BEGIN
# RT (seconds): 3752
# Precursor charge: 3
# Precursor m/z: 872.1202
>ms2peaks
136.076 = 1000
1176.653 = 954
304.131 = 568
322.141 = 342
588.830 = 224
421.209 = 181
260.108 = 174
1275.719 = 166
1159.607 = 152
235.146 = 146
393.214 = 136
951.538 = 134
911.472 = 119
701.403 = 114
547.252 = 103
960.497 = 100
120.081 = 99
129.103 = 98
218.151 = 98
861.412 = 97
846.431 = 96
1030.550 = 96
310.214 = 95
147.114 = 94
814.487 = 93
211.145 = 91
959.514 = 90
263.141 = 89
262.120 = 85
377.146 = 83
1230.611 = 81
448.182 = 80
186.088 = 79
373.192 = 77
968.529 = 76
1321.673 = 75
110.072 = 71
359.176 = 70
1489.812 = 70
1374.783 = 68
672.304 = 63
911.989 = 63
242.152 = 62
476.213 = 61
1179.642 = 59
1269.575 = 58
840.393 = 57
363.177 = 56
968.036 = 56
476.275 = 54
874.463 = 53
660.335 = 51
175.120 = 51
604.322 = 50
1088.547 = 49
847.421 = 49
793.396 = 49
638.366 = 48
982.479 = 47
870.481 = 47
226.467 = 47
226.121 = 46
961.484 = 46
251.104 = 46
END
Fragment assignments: y1 +K = 147.11; y2 +A = 218.15; y6 = 701.40; y7 +I = 814.49; y8 +H = 951.54; y8^2 = 476.28; y10 +PQ = 1176.65; y10^2 = 588.83; y11 +V = 1275.72; y11^2 = 638.37; y12 +V = 1374.78; y13 +D = 1489.81; y17^2 = 968.04; b3 +ASY = 322.14; b4 +V = 421.21; b7 +MQL = 793.40; y1-H2O = 129.10; y17-NH3^2 = 959.51; b3-H2O = 304.13; b8-H2O = 846.43; a4 = 393.21; internal AN = 186.09; internal PQ = 226.12; internal YV-CO = 235.15; internal QL = 242.15; internal SY = 251.10; internal MQ = 260.11; internal NF = 262.12; internal YV = 263.14; internal VMQ = 359.18; internal PQH = 363.18; internal MQL = 373.19; internal NFD = 377.15; internal ANFD = 448.18; internal NFDV = 476.21; internal PQHIQ = 604.32; immonium H = 110.07; immonium F = 120.08; immonium Y = 136.08
Match: ASYVMQLANFDVVPQHIQNQLAK
Match probability: 99%
Runners-up: none in contention
Elemental formula: C117H184N32O34S
Monoisotopic mass: 2613.3373 Da
Bond coverage: 13 of 22
Stretches of unproven order: A1-Y3, M5-Q6, A8-F10, P14-Q15, Q18-L21
Probable second peptide in the scan: VHDDM[+15.9949]LLAASEALAAQVTEEHFAK (3+, m/z 871.43): b7 = 840.39; y7 = 861.41; y9 = 1088.55; y11 = 1230.61

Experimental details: For digestion, trypsin was used. Fragmented using HCD.